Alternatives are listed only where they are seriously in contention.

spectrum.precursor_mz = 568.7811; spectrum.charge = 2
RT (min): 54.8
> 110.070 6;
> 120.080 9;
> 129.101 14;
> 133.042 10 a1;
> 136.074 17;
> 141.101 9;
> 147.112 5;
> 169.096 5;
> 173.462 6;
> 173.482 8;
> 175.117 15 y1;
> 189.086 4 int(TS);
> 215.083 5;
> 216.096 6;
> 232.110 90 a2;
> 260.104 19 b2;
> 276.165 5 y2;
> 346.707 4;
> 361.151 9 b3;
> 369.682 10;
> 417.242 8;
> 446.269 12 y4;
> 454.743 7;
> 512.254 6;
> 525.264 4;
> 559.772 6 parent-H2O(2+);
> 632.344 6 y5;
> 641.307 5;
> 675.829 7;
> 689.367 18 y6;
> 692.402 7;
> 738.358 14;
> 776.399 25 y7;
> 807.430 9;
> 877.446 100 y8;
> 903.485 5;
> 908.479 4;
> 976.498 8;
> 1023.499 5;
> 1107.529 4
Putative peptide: C(cam)VTSGWGLTR
Assignment confidence: near certain
Other contenders: none found
Theoretical neutral mass: 1135.5444 Da; Precursor error: +2.8 ppm; Bond coverage: 7 of 9; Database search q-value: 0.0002; Neutral mass: 1135.548 Da; Order not shown by the fragments: C1-V2, G7-L8

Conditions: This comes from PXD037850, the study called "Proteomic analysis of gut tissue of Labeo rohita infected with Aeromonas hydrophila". The specimen is from Labeo rohita. Sample conditions: material: intestine tissue; treatment: vehicle (PBS injection); time: 48 hours post infection. Digestion was done with trypsin. Data were collected with HCD fragmentation on Orbitrap Fusion.